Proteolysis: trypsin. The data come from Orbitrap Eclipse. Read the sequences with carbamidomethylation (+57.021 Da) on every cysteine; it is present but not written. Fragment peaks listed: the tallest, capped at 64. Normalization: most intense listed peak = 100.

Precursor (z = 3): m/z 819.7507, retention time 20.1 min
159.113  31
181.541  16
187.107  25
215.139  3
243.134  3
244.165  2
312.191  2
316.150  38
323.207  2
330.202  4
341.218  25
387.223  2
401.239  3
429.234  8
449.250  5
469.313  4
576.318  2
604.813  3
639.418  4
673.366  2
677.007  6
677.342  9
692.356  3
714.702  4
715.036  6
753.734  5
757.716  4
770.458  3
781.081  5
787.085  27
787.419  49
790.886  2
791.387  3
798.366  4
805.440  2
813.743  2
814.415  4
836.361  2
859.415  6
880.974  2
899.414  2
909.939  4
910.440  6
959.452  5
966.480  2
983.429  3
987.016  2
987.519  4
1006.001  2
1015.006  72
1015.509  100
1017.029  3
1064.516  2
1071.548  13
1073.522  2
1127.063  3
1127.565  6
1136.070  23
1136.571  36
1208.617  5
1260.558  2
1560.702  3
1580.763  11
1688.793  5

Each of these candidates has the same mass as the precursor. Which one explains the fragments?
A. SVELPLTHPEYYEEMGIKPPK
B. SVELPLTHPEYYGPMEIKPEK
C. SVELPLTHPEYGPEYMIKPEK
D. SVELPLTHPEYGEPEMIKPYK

It's A: SVELPLTHPEYYEEMGIKPPK. How many b and y ions does each candidate match? 16 for A, 11 for B, 11 for C and 11 for D.

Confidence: confident, 99%
Peaks accounted for:
a2	159.11
b2	187.11
internal-LT	215.14
internal-EL	243.13
y2	244.17
internal-PLT	312.19
b3	316.15
y3-H2O	323.21
y3	341.22
a4	401.24
b4	429.23
internal-PLTH	449.25
y4	469.31
y6	639.42
y18+++	714.70
y18+++ isotope	715.04
y19+++	757.72
y7	770.46
y13++	790.89
y13++ isotope	791.39
parent-H2O+++	813.74
y14++	859.42
y15++	909.94
y15++ isotope	910.44
y16++	966.48
y17-H2O++	1006.00
y17++	1015.01
y17++ isotope	1015.51
y18++	1071.55
y19-H2O++	1127.06
y19-NH3++	1127.57
y19++	1136.07
y19++ isotope	1136.57
y13	1580.76